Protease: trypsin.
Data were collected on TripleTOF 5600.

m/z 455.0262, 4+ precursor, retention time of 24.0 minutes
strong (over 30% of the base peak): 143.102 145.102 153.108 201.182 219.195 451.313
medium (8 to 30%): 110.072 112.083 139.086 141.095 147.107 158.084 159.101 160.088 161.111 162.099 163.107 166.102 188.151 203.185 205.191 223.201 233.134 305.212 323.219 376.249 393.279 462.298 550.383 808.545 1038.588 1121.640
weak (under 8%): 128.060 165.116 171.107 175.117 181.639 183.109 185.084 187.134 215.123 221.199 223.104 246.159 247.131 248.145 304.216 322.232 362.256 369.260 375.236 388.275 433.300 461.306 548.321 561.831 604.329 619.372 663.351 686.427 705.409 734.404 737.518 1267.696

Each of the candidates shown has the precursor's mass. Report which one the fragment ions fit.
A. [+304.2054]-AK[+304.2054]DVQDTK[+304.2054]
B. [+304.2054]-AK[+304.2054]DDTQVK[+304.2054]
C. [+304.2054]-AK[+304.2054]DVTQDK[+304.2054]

Option B.

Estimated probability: 99%
Ion assignments: 451.313 -> y1 | 550.383 -> y2 | 376.249 -> b1 | 808.545 -> b2 | 462.298 -> b3²⁺ | 1038.588 -> b4 | 1267.696 -> b6 | 1121.640 -> b5-H2O | 305.212 -> cleaved tag